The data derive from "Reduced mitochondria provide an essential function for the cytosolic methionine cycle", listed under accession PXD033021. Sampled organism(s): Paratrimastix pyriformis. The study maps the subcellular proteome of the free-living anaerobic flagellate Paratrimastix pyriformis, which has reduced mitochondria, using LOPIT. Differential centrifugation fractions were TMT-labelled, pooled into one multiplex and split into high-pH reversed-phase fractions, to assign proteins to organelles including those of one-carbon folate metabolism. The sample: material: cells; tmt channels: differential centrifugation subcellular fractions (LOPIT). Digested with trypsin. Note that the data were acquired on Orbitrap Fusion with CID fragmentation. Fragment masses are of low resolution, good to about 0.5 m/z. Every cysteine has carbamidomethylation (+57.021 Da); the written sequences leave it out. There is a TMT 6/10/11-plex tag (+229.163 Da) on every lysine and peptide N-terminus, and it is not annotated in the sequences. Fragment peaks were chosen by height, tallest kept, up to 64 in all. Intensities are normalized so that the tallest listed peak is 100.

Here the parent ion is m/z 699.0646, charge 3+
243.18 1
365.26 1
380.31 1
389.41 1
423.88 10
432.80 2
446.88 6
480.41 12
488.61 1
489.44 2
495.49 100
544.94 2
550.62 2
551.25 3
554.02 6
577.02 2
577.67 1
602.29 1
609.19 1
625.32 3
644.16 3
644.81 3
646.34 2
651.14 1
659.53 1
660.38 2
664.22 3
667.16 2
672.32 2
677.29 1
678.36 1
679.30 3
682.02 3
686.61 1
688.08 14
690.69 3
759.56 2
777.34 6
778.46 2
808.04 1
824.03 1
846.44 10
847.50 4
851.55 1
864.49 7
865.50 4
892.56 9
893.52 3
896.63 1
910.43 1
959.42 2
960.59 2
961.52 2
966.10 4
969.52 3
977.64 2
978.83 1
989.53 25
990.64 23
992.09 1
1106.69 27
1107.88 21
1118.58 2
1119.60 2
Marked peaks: y5 (625.32); y8 +PVA (892.56); y8 2+ (446.88); y9 +P (989.53); y9 2+ (495.49); y10 +E (1118.58); b4 (664.22); b6 +LS (864.49); b7 +L (977.64); b8 +E (1106.69); y6-NH3 (679.30); b6-H2O (846.44); b6-H2O 13C (847.50); b6 13C (865.50); y8 13C (893.52); b7 13C (978.83); b8 13C (1107.88)
Peptide: YIASLSLEPPVAAHIER
Reliability: 0.99
Alternative assignments: none
Molecular formula: C93[13C]4H156N23[15N]O27
Calculated mass: 2094.1676 Da
Cleavages seen: 6 of 16
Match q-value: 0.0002
Species: Paratrimastix pyriformis
Precursor neutral mass: 2094.172 Da
Residues the ladder does not order: Y1-S4, L5-S6, P10-A12, A13-R17